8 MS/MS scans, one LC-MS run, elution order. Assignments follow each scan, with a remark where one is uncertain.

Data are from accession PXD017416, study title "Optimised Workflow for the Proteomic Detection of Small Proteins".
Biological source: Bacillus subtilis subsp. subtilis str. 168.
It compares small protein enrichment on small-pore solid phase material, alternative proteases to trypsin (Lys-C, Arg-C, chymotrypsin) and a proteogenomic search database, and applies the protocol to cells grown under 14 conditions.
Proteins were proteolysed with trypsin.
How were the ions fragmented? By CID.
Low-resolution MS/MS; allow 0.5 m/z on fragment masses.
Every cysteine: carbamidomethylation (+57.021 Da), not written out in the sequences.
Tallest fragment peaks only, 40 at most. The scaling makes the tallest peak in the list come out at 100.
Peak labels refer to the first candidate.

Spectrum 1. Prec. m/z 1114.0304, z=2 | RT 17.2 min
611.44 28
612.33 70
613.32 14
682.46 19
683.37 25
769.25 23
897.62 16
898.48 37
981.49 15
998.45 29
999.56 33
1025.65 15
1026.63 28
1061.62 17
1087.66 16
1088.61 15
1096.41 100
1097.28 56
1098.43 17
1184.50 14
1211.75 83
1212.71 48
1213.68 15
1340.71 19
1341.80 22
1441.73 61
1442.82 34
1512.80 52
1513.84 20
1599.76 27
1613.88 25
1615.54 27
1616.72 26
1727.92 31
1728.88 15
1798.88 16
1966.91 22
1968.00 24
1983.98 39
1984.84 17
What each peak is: 1211.75 -> y12 | 1441.73 -> y14 | 1512.80 -> y15 | 1212.71 -> y12 M+1 | 1983.98 -> b21 | 898.48 -> y9 | 1442.82 -> y14 M+1 | 1727.92 -> y17 | 998.45 -> b11-H2O | 1026.63 -> y10 | 611.44 -> y6 | 1599.76 -> b17-NH3 | 1613.88 -> y16 | 1968.00 -> b21-NH3 M+1 | 1966.91 -> b21-NH3 | 1513.84 -> y15 M+1 | 1340.71 -> y13 | 682.46 -> y7 | 1984.84 -> b21 M+1 | 1798.88 -> y18 | 1728.88 -> y17 M+1 | 1184.50 -> b13-NH3
Sequences that fit: {"GQATAANTATENAQTN(+0.98)APQAAPK": "45%", "GQATAANTATEN(+0.98)AQTNAPQAAPK": "20%", "GQATAANTATENAQTNAPQ(+0.98)AAPK": "15%", "GQATAANTATENAQ(+0.98)TNAPQAAPK": "10%"}
Organism: Bacillus subtilis

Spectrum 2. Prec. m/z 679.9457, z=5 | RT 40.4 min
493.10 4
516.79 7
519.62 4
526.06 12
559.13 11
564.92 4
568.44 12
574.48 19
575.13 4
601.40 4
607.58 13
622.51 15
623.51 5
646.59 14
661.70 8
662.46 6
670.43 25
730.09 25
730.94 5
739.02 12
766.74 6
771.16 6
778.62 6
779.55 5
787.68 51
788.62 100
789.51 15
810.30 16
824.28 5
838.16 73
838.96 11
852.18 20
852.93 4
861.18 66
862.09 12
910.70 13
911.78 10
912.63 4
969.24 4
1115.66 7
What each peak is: 788.62 -> b16(2+) | 838.16 -> b17(2+) | 861.18 -> y15(2+) or b25(3+) | 787.68 -> y14(2+) | 730.09 -> y13(2+) or b15-H2O(2+) | 622.51 -> y11(2+) | 646.59 -> b19(3+) | 910.70 -> y16(2+) | 607.58 -> y16(3+) | 739.02 -> b15(2+) | 526.06 -> b16(3+) | 559.13 -> b17(3+) | 969.24 -> b19(2+) | 564.92 -> y10(2+)
Sequences that fit: {"TGGVQ(+0.98)NGITRHEGPAVVFDSQDEALDGIINRK isolated at M+1": "75%", "TGGVQ(+0.98)N(+0.98)GITRHEGPAVVFDSQDEALDGIINRK": "5%", "another sequence or form": "20%"}

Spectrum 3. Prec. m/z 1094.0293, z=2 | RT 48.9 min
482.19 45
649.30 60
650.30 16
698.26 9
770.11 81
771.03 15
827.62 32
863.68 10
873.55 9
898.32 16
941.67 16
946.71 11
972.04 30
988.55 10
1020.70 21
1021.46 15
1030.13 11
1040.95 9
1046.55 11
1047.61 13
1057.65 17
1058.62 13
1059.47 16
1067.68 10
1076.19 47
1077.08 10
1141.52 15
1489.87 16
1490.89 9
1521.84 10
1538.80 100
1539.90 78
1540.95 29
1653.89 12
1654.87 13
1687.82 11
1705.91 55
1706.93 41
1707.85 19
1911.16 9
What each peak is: 1538.80 -> y14 | 770.11 -> y14(2+) | 1539.90 -> y14 M+1 | 649.30 -> b6 | 1705.91 -> b16 | 482.19 -> y4 | 1706.93 -> b16 M+1 | 827.62 -> y15(2+) or y7 | 972.04 -> y18(2+) | 1020.70 -> y19(2+) | 650.30 -> b6 M+1 | 1489.87 -> b14 | 941.67 -> y8 | 1141.52 -> y10 | 1654.87 -> y15 M+1 | 1653.89 -> y15 | 1046.55 -> b10 | 1687.82 -> b16-H2O | 1521.84 -> y14-NH3 | 698.26 -> y6 | 1490.89 -> b14 M+1
Sequences that fit: {"FPFAAN(+0.98)GRALSLNETDGFMK": "90%"}
Monoisotopic mass: 2186.0466 Da
Precursor error: -1.2 ppm
Explained intensity: 70%
Organism: Bacillus subtilis

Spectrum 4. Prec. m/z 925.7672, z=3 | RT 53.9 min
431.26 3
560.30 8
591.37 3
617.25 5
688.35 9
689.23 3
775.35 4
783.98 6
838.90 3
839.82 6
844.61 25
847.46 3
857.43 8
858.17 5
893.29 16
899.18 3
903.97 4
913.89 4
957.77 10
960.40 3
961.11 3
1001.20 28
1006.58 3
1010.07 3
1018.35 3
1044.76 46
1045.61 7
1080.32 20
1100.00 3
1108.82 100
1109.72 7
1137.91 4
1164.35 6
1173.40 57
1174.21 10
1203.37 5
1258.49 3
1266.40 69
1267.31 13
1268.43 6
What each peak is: 1108.82 -> y20(2+) | 1266.40 -> y22(2+) | 1173.40 -> y21(2+) | 1044.76 -> y18(2+) | 1001.20 -> y17(2+) | 1080.32 -> y19(2+) | 893.29 -> y15(2+) | 957.77 -> y16(2+) | 688.35 -> b6 | 857.43 -> y14(2+) | 560.30 -> b4 | 783.98 -> y13(2+) | 617.25 -> b5 | 775.35 -> b7 | 431.26 -> b3 | 591.37 -> y5 | 689.23 -> b6 M+1
Sequences that fit: {"(+26.02)-SMWEGASSEAFADQYEQLKPSFIK": "90%"}
Monoisotopic mass: 2774.2898 Da
Precursor error: -3.6 ppm
Explained intensity: 75%
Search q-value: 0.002
Organism: Bacillus subtilis

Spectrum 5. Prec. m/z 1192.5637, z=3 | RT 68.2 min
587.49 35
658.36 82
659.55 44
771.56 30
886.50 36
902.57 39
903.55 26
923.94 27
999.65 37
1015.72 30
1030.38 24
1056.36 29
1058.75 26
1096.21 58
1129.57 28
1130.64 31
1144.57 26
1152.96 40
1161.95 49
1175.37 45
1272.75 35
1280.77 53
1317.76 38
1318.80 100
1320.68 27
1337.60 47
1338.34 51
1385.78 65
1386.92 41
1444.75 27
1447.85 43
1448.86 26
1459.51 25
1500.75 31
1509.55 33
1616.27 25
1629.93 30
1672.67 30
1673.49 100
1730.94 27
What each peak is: 1318.80 -> y12 | 658.36 -> y6 | 1385.78 -> b12 | 1096.21 -> y20(2+) | 1280.77 -> y23(2+) | 1337.60 -> y24(2+) | 659.55 -> y6 M+1 | 1447.85 -> y13 | 1386.92 -> b12 M+1 | 1152.96 -> y21(2+) | 902.57 -> b8 | 999.65 -> b18-H2O(2+) or b9-NH3 | 886.50 -> y8 | 1272.75 -> b11 | 587.49 -> y5 | 1130.64 -> y10 | 1500.75 -> b13 | 1672.67 -> b30(2+) | 1015.72 -> y9 | 771.56 -> y7 | 1056.36 -> b19-H2O(2+) | 1129.57 -> b20(2+) | 923.94 -> y17(2+) | 1444.75 -> y26(2+) | 1448.86 -> y13 M+1 | 903.55 -> b8 M+1 | 1144.57 -> b10 | 1459.51 -> b26(2+) | 1616.27 -> b29(2+)
Sequences that fit: {"MSDLLQDVNQQLDQTANTLESTDQ(+0.98)DIANQIRG": "85%", "MSDLLQDVNQQLDQTAN(+0.98)TLESTDQDIANQIRG": "5%"}
Monoisotopic mass: 3574.6693 Da
Precursor error: -0.0 ppm
Explained intensity: 72%
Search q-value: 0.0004
Organism: Bacillus subtilis

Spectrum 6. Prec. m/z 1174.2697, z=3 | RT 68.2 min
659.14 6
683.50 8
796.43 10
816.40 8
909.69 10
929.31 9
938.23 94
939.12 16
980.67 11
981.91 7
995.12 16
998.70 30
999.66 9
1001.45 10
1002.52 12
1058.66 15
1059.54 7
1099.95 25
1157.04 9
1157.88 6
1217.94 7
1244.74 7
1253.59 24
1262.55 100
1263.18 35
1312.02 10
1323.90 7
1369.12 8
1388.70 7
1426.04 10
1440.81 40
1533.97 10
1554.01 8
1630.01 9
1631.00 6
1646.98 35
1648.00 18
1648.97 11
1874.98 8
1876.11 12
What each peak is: 1262.55 -> y24(2+) | 938.23 -> y18(2+) | 1646.98 -> b16 | 998.70 -> b10 | 1099.95 -> y21(2+) | 1648.00 -> b16 M+1 | 1058.66 -> y10 | 1002.52 -> b19(2+) | 980.67 -> b10-H2O | 1533.97 -> b15 | 1312.02 -> y25(2+) | 999.66 -> b10 M+1 | 1157.04 -> y22(2+) | 1630.01 -> b16-NH3 | 1874.98 -> y18 | 1369.12 -> y26(2+) | 1388.70 -> y14 | 1059.54 -> y10 M+1 | 1323.90 -> b13
Sequences that fit: {"ITVSN(+0.98)GVLNVPNNPIIPFIEGDGTGPDIWNAASK": "35%", "ITVSNGVLNVPNN(+0.98)PIIPFIEGDGTGPDIWNAASK": "20%", "ITVSNGVLN(+0.98)VPNNPIIPFIEGDGTGPDIWNAASK": "20%", "ITVSNGVLNVPN(+0.98)NPIIPFIEGDGTGPDIWNAASK": "10%", "another sequence or form": "15%"}
Organism: Bacillus subtilis

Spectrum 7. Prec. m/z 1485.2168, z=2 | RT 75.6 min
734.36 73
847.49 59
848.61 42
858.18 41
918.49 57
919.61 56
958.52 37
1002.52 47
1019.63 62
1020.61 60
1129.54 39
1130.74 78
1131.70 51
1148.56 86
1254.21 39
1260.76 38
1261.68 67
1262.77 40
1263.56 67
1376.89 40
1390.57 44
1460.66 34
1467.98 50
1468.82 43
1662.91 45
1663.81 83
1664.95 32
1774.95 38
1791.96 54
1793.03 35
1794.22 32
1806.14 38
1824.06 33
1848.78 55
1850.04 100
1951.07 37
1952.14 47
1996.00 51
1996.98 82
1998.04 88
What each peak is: 1850.04 -> y16 | 1998.04 -> y17 M+1 | 1148.56 -> y10 | 1663.81 -> y14 | 1996.98 -> y17 | 734.36 -> y6 | 1261.68 -> y11 | 1019.63 -> y9 | 847.49 -> y7 | 918.49 -> y8 | 1952.14 -> b18 M+1 | 1390.57 -> y12 | 848.61 -> y7 M+1 | 1262.77 -> y11 M+1 | 1951.07 -> b18 | 1664.95 -> y14 M+1
Sequences that fit: {"AFINGNTGVVFGEWSEIQ(+0.98)TAIEENQSK": "85%", "another sequence or form": "15%"}
Monoisotopic mass: 2968.4090 Da
Precursor error: +3.4 ppm
Explained intensity: 48%
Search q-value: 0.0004
Organism: Bacillus subtilis

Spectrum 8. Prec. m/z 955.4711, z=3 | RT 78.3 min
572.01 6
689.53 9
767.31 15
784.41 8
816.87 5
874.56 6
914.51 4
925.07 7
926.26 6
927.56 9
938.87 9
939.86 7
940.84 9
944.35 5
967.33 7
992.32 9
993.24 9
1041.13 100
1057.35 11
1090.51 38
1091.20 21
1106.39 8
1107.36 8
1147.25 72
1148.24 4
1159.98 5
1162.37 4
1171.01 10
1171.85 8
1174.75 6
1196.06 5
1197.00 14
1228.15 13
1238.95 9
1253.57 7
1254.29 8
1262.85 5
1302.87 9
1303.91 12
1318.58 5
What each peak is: 1041.13 -> y20(2+) | 1147.25 -> y22(2+) | 1090.51 -> y21(2+) | 767.31 -> y15(2+) or b7-NH3 | 1197.00 -> y23(2+) | 938.87 -> y18(2+) | 1238.95 -> b24(2+) | 689.53 -> y13(2+) | 784.41 -> b7 | 1253.57 -> y24(2+) | 874.56 -> y17(2+) | 1262.85 -> y12 | 816.87 -> y16(2+) | 914.51 -> b8-NH3
Sequences that fit: {"NDENVLVFGEDVGVN(+0.98)GGVFRATEGLQK": "90%", "NDENVLVFGEDVGVNGGVFRATEGLQ(+0.98)K": "5%"}
Monoisotopic mass: 2863.3988 Da
Precursor error: -2.6 ppm
Explained intensity: 59%
Organism: Bacillus subtilis